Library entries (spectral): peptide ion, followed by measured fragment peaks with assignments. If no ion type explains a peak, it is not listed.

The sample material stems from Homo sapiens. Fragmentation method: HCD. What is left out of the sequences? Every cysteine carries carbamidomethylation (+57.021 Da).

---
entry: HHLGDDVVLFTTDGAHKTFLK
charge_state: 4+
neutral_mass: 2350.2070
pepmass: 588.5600
mz_values: [110.07, 120.08, 129.10, 130.09, 147.11, 185.16, 213.16, 215.10, 221.13, 233.16, 249.12, 260.20, 261.16, 275.12, 338.15, 370.20, 387.68, 407.26, 437.21, 451.27, 508.31, 508.78, 550.30, 559.30, 600.82, 609.83, 636.41, 674.36, 675.28, 683.36, 730.90, 739.90, 746.36, 773.47, 774.35, 873.42, 901.52, 986.51, 1016.55, 1117.60, 1218.65]
intensity_values: [39, 100, 51, 24, 35, 24, 13, 8, 20, 37, 16, 14, 18, 37, 60, 10, 19, 7, 9, 13, 10, 8, 8, 18, 11, 49, 11, 14, 58, 54, 8, 22, 17, 13, 89, 47, 17, 7, 13, 14, 11]
annotation: ["immonium H", "immonium F", "y1-H2O", "y1-NH3", "y1", "int. VL-CO", "int. VL", "int. DV", "int. FT-CO", "int. LF-CO", "int. FT", "y2", "int. LF", "b2", "b6(2+)", "b3-H2O", "b7(2+)", "y3", "b8(2+)", "y8(2+)", "y4", "y9(2+)", "y10-H2O(2+)", "y10(2+)", "y11-H2O(2+)", "y11(2+)", "y5", "y12-H2O(2+)", "b6", "y12(2+)", "y13-H2O(2+)", "y13(2+)", "a7", "y6", "b7", "b8", "y8", "b9", "y9", "y10", "y11"]
Estimated confidence: secure

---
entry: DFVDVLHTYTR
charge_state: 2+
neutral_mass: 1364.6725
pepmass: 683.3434
mz_values: [110.07, 120.08, 136.08, 175.12, 215.10, 235.11, 263.10, 339.17, 362.17, 439.23, 445.24, 477.20, 502.76, 540.28, 548.27, 552.29, 576.27, 659.32, 660.31, 674.33, 677.33, 790.42, 889.48, 1004.51, 1103.59]
intensity_values: [14, 27, 12, 22, 7, 100, 74, 11, 18, 11, 6, 38, 8, 34, 7, 18, 16, 7, 7, 10, 71, 61, 31, 64, 26]
annotation: ["immonium H", "immonium F", "immonium Y", "y1", "int. VD", "a2", "b2", "y5(2+)", "b3", "y3", "y7(2+)", "b4", "y8(2+)", "y4", "a5", "y9(2+)", "b5", "y5-H2O", "y5-NH3", "parent-H2O(2+)", "y5", "y6", "y7", "y8", "y9"]
Estimated confidence: secure